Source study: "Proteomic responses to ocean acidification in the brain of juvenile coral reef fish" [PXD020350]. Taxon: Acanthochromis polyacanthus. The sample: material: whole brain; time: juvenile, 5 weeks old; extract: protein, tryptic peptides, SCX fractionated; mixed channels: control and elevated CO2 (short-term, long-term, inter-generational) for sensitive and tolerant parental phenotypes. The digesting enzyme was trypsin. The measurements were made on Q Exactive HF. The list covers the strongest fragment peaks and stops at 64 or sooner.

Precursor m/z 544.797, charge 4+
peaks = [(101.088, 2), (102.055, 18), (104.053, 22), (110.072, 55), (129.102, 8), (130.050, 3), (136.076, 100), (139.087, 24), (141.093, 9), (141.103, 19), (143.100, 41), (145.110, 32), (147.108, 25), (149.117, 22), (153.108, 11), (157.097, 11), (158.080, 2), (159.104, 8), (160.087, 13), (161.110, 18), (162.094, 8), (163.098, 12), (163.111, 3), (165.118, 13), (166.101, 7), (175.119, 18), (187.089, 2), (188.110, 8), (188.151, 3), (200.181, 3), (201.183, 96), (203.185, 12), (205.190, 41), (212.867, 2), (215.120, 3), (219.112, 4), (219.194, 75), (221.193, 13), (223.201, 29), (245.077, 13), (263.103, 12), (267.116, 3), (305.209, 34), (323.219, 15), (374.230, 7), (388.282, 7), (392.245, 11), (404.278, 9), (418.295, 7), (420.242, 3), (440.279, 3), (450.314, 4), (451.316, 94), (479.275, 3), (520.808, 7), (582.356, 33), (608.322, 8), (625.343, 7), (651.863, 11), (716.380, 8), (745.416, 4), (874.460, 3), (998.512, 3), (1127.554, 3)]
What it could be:
* [+304.2054]-SSEK[+304.2054]FDEYMK[+304.2054], probability 99%
Calculated monoisotopic mass: 2175.1650 Da
Explained intensity: 32%
Bond coverage: 8 of 9
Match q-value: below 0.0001
Protein's organism: Acanthochromis polyacanthus
Neutral mass: 2175.159 Da
Explained peaks:
136.08  imm. Y
451.32  y(1)
305.21  tag ion
582.36  y(2)
104.05  imm. M
102.06  imm. E
651.86  b(6)++
392.25  b(1)
716.38  b(7)++
608.32  b(3)
520.81  b(4)++
745.42  y(3)
479.28  b(2)
874.46  y(4)